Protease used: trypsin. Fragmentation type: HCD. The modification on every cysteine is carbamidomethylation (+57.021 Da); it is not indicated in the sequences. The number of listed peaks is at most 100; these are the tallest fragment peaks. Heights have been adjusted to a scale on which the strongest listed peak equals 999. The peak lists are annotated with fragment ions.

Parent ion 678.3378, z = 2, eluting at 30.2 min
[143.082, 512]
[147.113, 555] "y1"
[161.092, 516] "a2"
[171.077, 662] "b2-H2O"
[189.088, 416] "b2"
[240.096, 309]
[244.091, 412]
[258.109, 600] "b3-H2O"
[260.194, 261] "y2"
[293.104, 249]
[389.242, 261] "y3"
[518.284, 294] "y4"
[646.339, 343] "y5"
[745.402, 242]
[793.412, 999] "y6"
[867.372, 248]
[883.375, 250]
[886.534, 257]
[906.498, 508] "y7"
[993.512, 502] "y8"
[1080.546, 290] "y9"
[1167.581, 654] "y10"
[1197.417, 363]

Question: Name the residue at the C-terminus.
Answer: Lysine (K)

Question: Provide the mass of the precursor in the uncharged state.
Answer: It comes to 1354.661 Da, via (m/z − 1.00728) × 2.

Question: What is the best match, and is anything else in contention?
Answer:
1. STSSSIFQEELK, 99%

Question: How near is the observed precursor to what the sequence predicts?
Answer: Theoretical m/z 678.3381; mass error -0.4 ppm.

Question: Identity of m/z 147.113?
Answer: The ion y1 gives the peak at m/z 147.113; it corresponds to the last residue (K), charge 1+.

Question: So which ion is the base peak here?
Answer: The peak at m/z 793.412 comes from y6, that is, the last 6 residues (FQEELK), charge 1+.

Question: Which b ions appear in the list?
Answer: b2.